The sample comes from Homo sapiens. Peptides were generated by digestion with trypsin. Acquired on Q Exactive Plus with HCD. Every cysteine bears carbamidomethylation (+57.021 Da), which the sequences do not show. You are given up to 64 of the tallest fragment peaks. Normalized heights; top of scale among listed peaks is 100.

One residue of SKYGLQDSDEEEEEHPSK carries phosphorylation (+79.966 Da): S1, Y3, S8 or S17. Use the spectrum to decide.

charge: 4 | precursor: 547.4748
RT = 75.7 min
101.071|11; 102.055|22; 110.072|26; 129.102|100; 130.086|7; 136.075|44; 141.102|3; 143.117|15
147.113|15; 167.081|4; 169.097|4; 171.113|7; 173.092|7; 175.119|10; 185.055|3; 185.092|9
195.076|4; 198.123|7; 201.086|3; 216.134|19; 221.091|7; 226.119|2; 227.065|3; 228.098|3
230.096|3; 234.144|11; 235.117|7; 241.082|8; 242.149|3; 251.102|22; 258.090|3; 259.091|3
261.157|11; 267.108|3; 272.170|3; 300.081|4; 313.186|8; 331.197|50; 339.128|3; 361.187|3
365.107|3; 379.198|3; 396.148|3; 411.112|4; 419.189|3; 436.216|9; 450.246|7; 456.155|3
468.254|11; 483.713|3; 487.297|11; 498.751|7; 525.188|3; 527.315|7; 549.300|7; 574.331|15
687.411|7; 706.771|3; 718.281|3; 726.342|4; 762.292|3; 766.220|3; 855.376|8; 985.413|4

The peptide is SKYGLQDS[+79.9663]DEEEEEHPSK, with the modification on S8. For b3 at 379.198, b4 at 436.216 and b5 at 549.300, S8 gives a match and placement on Y3 gives none. b3 at 379.198, b4 at 436.216 and b5 at 549.300 can be explained by S8 but not by S1. The assignment to S8 agrees with y2 at 234.144, y3 at 331.197 and y4 at 468.254, while the assignment to S17 does not.

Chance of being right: 0.99
Ion assignments: 101.071 (Imm-Q) | 102.055 (Imm-E) | 110.072 (Imm-H) | 129.102 (y1-H2O) | 130.086 (y1-NH3) | 136.075 (Imm-Y) | 143.117 (int GL-CO) | 147.113 (y1) | 167.081 (int PS-H2O) | 171.113 (int GL) | 185.092 (int PS) | 198.123 (b2-H2O) | 216.134 (b2) | 221.091 (int YG) | 226.119 (y4-NH3^2+) | 234.144 (y2) | 235.117 (int HP) | 241.082 (int EE-H2O) | 242.149 (int LQ) | 259.091 (int EE) | 267.108 (int EH) | 313.186 (y3-H2O) | 331.197 (y3) | 361.187 (b3-H2O) | 379.198 (b3) | 396.148 (int EEH) | 419.189 (b4-NH3) | 436.216 (b4) | 450.246 (y4-H2O) | 468.254 (y4) | 483.713 (y8-H2O^2+) | 549.300 (b5) | 706.771 (y12-H3PO4^2+) | 726.342 (y6) | 855.376 (y7)